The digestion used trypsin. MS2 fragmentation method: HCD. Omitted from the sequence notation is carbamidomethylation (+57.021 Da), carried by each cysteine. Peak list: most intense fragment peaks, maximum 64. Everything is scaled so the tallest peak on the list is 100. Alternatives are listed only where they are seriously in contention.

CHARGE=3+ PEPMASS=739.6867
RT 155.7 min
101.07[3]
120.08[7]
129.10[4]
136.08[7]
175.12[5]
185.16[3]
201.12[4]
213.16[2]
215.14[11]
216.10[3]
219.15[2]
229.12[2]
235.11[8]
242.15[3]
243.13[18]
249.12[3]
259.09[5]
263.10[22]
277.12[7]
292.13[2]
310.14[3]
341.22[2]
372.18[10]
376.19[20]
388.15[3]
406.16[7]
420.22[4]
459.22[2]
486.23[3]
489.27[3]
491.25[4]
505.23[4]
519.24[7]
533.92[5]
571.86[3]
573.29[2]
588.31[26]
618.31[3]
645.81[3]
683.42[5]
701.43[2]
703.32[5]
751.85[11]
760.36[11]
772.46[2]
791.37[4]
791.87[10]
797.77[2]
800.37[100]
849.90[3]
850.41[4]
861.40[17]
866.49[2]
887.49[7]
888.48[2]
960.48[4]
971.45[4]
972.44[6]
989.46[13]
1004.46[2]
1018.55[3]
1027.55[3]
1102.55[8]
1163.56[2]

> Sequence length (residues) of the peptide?
The peptide is 19 residues long.

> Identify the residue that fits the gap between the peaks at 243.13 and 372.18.
The peaks are 129.05 apart, matching glutamate (E) with residue mass 129.04.

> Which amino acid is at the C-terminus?
Arginine (R)

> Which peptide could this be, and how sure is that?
{"IEEFVPPDENCPLKEASSR": 0.99}

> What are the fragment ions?
175.12 [y1], 420.22 [y4], 887.49 [y8], 645.81 [y11 2+], 703.32 [y12 2+], 751.85 [y13 2+], 800.37 [y14 2+], 849.90 [y15 2+], 243.13 [b2], 372.18 [b3], 519.24 [b4], 618.31 [b5], 791.37 [y14-H2O 2+], 791.87 [y14-NH3 2+], 215.14 [a2], 491.25 [a4], 249.12 [int. EF-CO], 259.09 [int. EE], 277.12 [int. EF], 310.14 [int. PPD], 376.19 [int. EFV], 388.15 [int. EEF-H2O], 406.16 [int. EEF], 505.23 [int. EEFV], 120.08 [imm. F], 850.41 [y15 2+ 13C]

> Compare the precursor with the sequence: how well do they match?
A theoretical m/z of 739.6879 puts the error at -1.7 ppm.

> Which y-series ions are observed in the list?
y1, y4, y8, y11, y12, y13, y14 and y15.

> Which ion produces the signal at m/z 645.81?
At m/z 645.81 the ion is y11 2+, which denotes the last 11 residues (ENCPLKEASSR), charge 2+.